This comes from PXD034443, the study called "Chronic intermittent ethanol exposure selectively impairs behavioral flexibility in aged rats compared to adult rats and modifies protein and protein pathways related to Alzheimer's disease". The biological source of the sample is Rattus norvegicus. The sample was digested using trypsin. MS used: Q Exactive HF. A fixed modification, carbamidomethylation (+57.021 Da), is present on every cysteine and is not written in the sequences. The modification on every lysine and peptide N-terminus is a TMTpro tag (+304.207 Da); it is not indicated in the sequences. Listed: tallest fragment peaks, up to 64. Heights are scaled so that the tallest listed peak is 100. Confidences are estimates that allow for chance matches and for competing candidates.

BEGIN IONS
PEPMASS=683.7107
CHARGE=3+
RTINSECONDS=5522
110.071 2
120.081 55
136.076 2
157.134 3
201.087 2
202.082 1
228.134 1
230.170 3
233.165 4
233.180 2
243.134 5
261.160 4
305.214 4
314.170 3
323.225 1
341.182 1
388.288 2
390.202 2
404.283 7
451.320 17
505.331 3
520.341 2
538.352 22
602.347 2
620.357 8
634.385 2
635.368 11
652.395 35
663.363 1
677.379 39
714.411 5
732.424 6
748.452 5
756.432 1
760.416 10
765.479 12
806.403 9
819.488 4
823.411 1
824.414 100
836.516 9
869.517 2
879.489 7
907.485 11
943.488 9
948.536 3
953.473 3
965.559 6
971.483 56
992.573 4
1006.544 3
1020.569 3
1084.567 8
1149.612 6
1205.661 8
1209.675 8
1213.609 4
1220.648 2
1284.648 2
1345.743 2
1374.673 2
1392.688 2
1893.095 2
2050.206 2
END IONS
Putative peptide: VTDGM(+15.99)FLEALNSK (very high)
Modifications: oxidation on M5; Intensity explained: 87%; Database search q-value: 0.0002; Taxon: Rattus norvegicus
Peak identities:
824.414: b5
971.483: b6
120.081: imm F
677.379: b4
652.395: y3
538.352: y2
451.320: y1
765.479: y4
635.368: y3-NH3
907.485: b6-CH4SO
760.416: b5-CH4SO
806.403: b5-H2O
836.516: y5
943.488: a6
620.357: b3
1084.567: b7
404.283: b1
965.559: y6
1149.612: b8-CH4SO
243.134: internal-LE
748.452: y4-NH3
1213.609: b8
233.165: internal-FL-CO
305.214: whole tag
819.488: y5-NH3
261.160: internal-FL
953.473: b6-H2O
948.536: y6-NH3
1020.569: b7-CH4SO
314.170: internal-LEA
505.331: b2
390.202: internal-FLE
1284.648: b9
520.341: y2-H2O
1220.648: b9-CH4SO
634.385: y3-H2O
602.347: b3-H2O
201.087: internal-EA
202.082: internal-NS
228.134: internal-LN